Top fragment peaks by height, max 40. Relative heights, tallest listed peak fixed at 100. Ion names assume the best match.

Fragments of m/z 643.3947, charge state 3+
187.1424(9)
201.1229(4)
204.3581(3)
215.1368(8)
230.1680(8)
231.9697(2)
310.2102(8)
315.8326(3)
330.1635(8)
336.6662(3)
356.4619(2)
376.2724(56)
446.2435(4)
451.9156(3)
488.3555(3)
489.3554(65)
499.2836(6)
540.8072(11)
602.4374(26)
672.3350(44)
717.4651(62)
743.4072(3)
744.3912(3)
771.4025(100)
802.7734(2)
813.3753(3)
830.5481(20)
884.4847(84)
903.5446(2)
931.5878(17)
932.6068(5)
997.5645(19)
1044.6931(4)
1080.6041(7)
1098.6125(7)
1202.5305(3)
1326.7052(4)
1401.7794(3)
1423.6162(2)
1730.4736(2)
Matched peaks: b5 at 771.4025, b6 at 884.4847, y2 at 489.3554, y4 at 717.4651, y1 at 376.2724, b4 at 672.3350, y3 at 602.4374, y5 at 830.5481, b7 at 997.5645, y6 at 931.5878, int. LT-28 at 187.1424, int. LT at 215.1368, cleaved tag at 230.1680, int. TLD at 330.1635, b8 at 1098.6125, b8-18 at 1080.6041, b2 at 446.2435, a5 at 743.4072
Ranking: {"[+229.1629]-ESPEVLLTLDILK[+229.1629]": 0.99}
Mods: a TMT 6/10/11-plex tag on the N-terminus and a TMT 6/10/11-plex tag on K13
Elemental formula: C83[13C]8H156N16[15N]2O26
Calculated mass: 1927.1647 Da
Precursor mass error: -1.3 ppm
Matched intensity: 87%
Backbone bonds with an ion: 10 of 12
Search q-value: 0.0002
Stretches of unproven order: E1-S2, P3-E4

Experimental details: The sample was prepared from Mus musculus. Recorded for this sample: material: brain myelin; mixed conditions: wild type and FA2H knockout at 6, 13 and 17 months. The peptides come from proteins digested with trypsin. MS/MS acquired on LTQ Orbitrap Velos. The peak lists were processed by MaxQuant, which moves fragments of known charge to their 1+ m/z.